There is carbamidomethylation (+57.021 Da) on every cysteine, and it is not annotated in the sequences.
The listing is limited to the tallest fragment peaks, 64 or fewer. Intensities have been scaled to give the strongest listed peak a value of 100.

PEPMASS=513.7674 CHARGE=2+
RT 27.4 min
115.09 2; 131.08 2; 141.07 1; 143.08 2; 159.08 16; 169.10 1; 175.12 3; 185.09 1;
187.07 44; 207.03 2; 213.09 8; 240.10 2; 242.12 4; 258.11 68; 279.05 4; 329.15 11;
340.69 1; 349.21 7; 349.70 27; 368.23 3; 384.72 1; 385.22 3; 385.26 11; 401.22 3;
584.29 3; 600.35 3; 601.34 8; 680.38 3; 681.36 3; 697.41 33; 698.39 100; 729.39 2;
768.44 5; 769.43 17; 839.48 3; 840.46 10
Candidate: DAAAPSQ[+0.9840]PLR [99%]
Intensity explained: 81% | Backbone bonds with an ion: 6 of 9 | Source protein: Cadherin-related family member 5 (CDHR5, Q9HBB8) | Location: 375-384 | Species: Homo sapiens | Observed mass: 1025.520 Da | Order not fixed by the main ion series: D1-A2, S6-Q7, P8-L9
Assignments: {"internal-AA-CO": 115.09, "internal-AA": 143.08, "a2": 159.08, "internal-AP": 169.10, "y1": 175.12, "internal-PS": 185.09, "b2": 187.07, "b3-H2O": 240.10, "b3": 258.11, "b4": 329.15, "y6-H2O++": 340.69, "y6++": 349.70, "y3-NH3": 368.23, "y7++": 385.22, "y3": 385.26, "y5": 601.34, "y6-H2O": 680.38, "y6-NH3": 681.36, "y6": 698.39, "y7": 769.43, "y8": 840.46}

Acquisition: The sample was sourced from Homo sapiens. The protease here was trypsin. Ion dissociation was performed by HCD.